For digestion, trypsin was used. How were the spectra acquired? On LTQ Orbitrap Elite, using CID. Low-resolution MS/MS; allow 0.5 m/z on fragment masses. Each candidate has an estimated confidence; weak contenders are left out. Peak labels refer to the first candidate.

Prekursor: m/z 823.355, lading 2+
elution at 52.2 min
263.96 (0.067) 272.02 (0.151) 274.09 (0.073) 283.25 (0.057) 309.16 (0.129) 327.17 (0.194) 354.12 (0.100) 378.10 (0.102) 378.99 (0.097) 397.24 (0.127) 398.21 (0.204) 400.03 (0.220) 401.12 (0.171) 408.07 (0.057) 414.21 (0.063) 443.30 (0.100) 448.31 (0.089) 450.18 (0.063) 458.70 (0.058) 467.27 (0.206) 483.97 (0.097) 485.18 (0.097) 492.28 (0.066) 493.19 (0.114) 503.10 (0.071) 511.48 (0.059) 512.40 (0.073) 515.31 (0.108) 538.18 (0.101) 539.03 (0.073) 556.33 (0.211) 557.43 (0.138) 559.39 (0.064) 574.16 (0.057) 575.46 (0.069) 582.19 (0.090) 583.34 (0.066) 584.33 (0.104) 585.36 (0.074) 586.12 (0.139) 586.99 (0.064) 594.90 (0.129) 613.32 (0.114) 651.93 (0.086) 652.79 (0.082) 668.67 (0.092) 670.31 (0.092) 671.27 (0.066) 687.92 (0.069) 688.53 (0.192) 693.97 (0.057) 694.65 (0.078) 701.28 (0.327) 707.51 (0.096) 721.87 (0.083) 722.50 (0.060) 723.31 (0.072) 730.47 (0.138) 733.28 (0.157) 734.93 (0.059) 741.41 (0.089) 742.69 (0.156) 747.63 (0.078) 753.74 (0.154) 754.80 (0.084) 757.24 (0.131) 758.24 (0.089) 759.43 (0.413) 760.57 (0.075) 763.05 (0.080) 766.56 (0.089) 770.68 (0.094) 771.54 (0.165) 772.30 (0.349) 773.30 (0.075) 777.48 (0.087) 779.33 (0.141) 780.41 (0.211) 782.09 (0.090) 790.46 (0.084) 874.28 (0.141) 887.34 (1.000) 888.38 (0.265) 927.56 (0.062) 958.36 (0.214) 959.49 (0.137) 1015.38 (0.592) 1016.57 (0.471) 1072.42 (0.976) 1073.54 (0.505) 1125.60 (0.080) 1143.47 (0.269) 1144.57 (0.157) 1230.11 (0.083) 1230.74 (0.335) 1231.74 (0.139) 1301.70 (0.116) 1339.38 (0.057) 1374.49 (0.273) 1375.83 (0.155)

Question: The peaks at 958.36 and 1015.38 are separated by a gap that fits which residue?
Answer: The residue matching the gap of 57.02 is glycine (G), residue mass 57.02.

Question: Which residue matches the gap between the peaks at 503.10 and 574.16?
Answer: The gap amounts to 71.06; the matching residue is alanine (A) at residue mass 71.04.

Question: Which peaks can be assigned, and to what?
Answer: y2+ +PR = 272.02 | y4+ +DQ = 515.31 | y5+ +A = 586.12 | y6+ +D = 701.28 | y7+ +A = 772.30 | y8+ +D = 887.34 | y9+ +A = 958.36 | y10+ +G = 1015.38 | y11+ +G = 1072.42 | y12+ +A = 1143.47 | y13+ +S = 1230.74 | y16++ +ASA = 730.47 | b6+ = 503.10 | b7+ +A = 574.16 | b10+ +GGA = 759.43 | b11+ +D = 874.28 | b16+ = 1374.49 | y12-H2O+ = 1125.60 | b4-H2O+ = 327.17 | b5-H2O+ = 398.21 | b9-H2O+ = 670.31 | y5+ 13C = 586.99 | b10+ 13C = 760.57 | y7+ 13C = 773.30 | y8+ 13C = 888.38 | y9+ 13C = 959.49 | y10+ 13C = 1016.57 | y11+ 13C = 1073.54 | y12+ 13C = 1144.57 | y13+ 13C = 1231.74

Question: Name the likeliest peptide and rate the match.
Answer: DAASASAGGADADADQPR, 99%

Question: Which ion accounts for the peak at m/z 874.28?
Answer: The peak at m/z 874.28 is the ion b11+, which here means the first 11 residues (DAASASAGGAD), charge 1+.

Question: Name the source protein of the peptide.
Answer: RNA helicase (LOC123143060, A0A3B6Q946, Triticum aestivum), residues 81 to 98.